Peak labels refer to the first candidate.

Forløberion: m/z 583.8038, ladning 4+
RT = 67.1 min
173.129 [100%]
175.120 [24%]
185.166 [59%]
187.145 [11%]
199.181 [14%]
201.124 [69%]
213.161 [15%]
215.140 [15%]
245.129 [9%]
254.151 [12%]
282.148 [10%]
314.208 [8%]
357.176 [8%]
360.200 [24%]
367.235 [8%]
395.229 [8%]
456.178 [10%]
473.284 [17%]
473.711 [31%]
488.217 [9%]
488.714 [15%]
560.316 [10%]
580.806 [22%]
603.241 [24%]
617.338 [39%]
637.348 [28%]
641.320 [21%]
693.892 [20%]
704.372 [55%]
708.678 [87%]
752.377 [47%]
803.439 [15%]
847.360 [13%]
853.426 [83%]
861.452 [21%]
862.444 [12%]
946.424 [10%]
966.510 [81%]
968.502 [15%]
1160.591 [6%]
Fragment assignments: y1 at 175.120; y7 at 861.452; y10 at 1160.591; y10++ at 580.806; y11++ at 637.348; y12++ at 693.892; b4 at 456.178; b5 at 603.241; b7 at 847.360; b8 at 946.424
First choice: DPENFPFVIIGNKVDETNKR
Probability correct: 0.90
Competing matches: none in contention
Modifications: none | Elemental formula: C104H162N28O33 | Intensity explained: 16% | Cleavages seen: 8 of 19 | Protein match: Ras-related protein RAB7 (PF3D7_0903200, C0H516) | Position in protein: 114-133 | Taxon: Plasmodium falciparum | Neutral mass: 2331.186 Da

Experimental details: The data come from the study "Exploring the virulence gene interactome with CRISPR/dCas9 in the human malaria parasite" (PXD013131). The sample under study is from Plasmodium falciparum 3D7. Sample conditions: strain: 3D7. Enzyme used for proteolysis: trypsin. Peptides were fragmented with HCD and the spectra were recorded on Q Exactive HF-X.